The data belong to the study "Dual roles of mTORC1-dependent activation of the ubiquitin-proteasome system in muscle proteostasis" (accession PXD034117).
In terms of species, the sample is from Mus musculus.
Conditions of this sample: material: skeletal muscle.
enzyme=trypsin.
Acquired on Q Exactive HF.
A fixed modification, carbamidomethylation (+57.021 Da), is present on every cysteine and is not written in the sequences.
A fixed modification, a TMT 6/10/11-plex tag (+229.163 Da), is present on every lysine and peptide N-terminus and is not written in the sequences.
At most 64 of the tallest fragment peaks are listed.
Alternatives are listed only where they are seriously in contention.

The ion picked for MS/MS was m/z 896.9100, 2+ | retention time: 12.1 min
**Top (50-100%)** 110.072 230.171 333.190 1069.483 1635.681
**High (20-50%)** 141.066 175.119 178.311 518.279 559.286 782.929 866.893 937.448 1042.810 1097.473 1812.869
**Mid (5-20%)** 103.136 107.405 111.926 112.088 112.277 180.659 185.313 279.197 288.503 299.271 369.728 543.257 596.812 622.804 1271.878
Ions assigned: 110.072: Imm-H; 112.088: Imm-R-NH3; 175.119: y1; 230.171: tag ion; 333.190: y3; 518.279: b4; 559.286: y5; 937.448: b9; 1069.483: a10; 1097.473: b10
ID: GSGSTSSSGCHPEGTR, probability 90%
Mass error: +2.5 ppm
Explained intensity: 54%
Backbone bonds with an ion: 6 of 15
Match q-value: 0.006
Neutral mass: 1791.805 Da